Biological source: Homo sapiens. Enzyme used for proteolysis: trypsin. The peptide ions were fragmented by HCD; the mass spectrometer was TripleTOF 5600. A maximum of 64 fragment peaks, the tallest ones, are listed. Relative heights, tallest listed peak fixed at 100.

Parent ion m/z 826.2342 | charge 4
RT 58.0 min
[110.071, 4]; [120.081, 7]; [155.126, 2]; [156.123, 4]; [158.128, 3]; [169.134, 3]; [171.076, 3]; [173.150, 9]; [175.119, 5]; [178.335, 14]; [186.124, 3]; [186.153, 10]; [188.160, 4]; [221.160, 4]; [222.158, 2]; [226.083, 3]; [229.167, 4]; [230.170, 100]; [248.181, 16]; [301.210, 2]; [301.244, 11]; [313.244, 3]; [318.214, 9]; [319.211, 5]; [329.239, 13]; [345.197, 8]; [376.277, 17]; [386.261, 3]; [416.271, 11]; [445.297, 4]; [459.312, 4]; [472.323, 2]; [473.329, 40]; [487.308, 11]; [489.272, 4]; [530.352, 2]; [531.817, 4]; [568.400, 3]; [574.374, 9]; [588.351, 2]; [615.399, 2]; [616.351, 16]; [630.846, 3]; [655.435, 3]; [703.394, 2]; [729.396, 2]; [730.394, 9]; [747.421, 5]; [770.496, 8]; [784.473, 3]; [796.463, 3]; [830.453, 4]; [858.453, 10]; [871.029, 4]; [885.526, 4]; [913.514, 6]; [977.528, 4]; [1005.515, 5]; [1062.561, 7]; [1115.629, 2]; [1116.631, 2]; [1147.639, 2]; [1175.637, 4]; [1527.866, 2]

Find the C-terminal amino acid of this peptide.
Lysine, symbol K.

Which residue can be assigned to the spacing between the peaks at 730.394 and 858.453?
The gap is 128.059, which matches glutamine (Q), residue mass 128.059.

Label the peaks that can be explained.
ion	m/z
immonium F	120.081
cleaved tag	230.170
a1	301.244
b1	329.239
y1	376.277
b2	416.271
a3	459.312
y2	473.329
b3	487.308
int(K[TMT6plex]PL)	568.400
y3	574.374
int(GISK[TMT6plex])	615.399
b4	616.351
y4-H2O	655.435
b5	730.394
y5	770.496
y10-H2O 2+	784.473
a6	830.453
b6	858.453
int(PLK[TMT6plex]SEE)	913.514
a7	977.528
b7	1005.515
a9	1147.639
b9	1175.637

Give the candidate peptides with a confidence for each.
[TMT6plex]-VSAENQFGISK[TMT6plex]PLK[TMT6plex]SEEPVTPK[TMT6plex]
Assignment confidence: 99%
Other candidates: none

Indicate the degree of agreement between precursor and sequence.
The error is -0.8 ppm relative to the theoretical m/z of 826.2349.